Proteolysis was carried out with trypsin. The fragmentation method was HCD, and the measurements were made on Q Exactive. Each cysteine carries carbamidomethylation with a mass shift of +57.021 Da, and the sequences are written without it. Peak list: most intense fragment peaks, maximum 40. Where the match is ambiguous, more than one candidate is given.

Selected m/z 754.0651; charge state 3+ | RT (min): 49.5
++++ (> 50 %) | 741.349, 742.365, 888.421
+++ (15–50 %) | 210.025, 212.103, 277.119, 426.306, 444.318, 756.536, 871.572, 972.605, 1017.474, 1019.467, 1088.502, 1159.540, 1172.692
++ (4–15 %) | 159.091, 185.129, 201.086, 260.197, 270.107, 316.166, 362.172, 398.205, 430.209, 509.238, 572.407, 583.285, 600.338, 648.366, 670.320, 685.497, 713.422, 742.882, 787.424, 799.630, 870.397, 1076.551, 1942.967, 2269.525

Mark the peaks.
y2	260.197
y4	444.318
y5	572.407
y6	685.497
y7	756.536
y8	871.572
y9	972.605
y11	1172.692
b4	398.205
b6	583.285
b7	670.320
b8	741.349
b9	888.421
b10	1017.474
b10++	509.238
b11	1088.502
b12	1159.540
y4-H2O	426.306
y15-NH3++	787.424
b8-H2O++	362.172
b9-H2O	870.397
internal AI	185.129
internal EA	201.086
internal GPD	270.107
internal FE	277.119

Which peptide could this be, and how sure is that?
- KGPDGQSAFEAAETDAIKALLK (0.99)